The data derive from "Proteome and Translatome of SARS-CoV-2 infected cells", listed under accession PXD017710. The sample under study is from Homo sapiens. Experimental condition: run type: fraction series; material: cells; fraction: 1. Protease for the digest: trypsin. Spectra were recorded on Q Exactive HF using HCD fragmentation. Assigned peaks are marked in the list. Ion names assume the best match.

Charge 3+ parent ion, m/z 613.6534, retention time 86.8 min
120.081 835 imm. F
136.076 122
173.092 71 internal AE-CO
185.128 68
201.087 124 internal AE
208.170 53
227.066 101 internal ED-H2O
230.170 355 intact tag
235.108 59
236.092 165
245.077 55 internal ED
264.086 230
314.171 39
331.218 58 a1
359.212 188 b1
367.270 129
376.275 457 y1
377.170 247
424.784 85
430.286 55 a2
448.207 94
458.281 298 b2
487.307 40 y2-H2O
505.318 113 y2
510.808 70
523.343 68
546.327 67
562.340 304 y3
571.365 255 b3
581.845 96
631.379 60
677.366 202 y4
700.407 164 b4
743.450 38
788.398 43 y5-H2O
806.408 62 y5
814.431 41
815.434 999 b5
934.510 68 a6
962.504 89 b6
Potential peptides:
1. [TMT6plex]-EVLEDFAEDGEK[TMT6plex] (0.99)
Modifications: a TMT 6/10/11-plex tag on the N-terminus and a TMT 6/10/11-plex tag on K12
Share of listed intensity explained: 74%
Bonds covered: 11 of 11
Observed mass: 1837.938 Da